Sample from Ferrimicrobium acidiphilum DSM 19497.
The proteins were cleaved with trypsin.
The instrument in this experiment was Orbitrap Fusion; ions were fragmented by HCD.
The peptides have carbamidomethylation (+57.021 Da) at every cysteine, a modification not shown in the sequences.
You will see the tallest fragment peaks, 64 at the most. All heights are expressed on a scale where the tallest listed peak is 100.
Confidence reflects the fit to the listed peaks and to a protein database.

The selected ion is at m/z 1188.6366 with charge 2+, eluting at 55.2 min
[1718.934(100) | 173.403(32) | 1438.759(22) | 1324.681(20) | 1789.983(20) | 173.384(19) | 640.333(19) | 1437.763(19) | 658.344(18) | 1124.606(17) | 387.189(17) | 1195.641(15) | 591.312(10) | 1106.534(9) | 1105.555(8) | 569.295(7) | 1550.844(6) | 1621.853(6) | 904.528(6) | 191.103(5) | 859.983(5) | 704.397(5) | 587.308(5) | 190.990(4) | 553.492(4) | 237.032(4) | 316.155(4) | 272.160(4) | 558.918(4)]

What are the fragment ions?
- b3, 272.16
- b4, 387.19
- b6-18, 569.30
- b6, 587.31
- y7, 591.31
- b7-18, 640.33
- b7, 658.34
- y8, 704.40
- y18^2, 859.98
- y12, 1124.61
- y13, 1195.64
- y14, 1324.68
- y15, 1437.76
- y15 isotope, 1438.76
- y16, 1550.84
- y18, 1718.93
- y19, 1789.98

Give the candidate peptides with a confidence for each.
TGLDSLAPALIEAGYSLIASGGTAK
Confidence in the match: 0.99

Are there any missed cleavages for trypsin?
No.

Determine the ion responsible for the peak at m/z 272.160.
The identity of the m/z 272.160 peak is b3: the first 3 residues (TGL), charge 1+.

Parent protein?
Bifunctional purine biosynthesis protein PurH (purH, A0A0D8FSY9), residues 11 to 35.

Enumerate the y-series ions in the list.
y7, y8, y12, y13, y14, y15, y16, y18 and y19.